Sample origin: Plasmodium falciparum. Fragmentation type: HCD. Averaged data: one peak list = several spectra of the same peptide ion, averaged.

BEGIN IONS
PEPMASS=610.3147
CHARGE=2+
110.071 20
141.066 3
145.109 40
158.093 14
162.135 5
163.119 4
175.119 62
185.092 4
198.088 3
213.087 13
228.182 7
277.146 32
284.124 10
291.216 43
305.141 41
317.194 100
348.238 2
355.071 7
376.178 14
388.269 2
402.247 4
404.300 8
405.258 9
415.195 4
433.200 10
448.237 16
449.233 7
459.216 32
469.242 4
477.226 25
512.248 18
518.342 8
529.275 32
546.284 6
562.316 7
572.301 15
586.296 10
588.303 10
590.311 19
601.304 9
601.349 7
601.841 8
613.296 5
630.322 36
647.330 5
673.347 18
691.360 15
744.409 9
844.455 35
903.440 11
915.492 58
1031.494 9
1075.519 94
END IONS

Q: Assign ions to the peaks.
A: 175.12 (y1+); 317.19 (y3+); 529.28 (y5+); 630.32 (y6+); 844.46 (y8+); 915.49 (y9+); 305.14 (b1+); 376.18 (b2+); 477.23 (b3+); 590.31 (b4+); 691.36 (b5+); 903.44 (b7+); 158.09 (y1-NH3+); 415.20 (y4-NH3+); 512.25 (y5-NH3+); 613.30 (y6-NH3+); 459.22 (b3-H2O+); 572.30 (b4-H2O+); 673.35 (b5-H2O+); 277.15 (a1+); 449.23 (a3+); 562.32 (a4+); 185.09 (internal PD-CO); 213.09 (internal PD); 284.12 (internal PDA); 145.11 (whole tag)

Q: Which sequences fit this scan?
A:
#1 (+144.10)-C(+57.02)ATITPDAAR (high)

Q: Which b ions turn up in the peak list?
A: b1, b2, b3, b4, b5 and b7.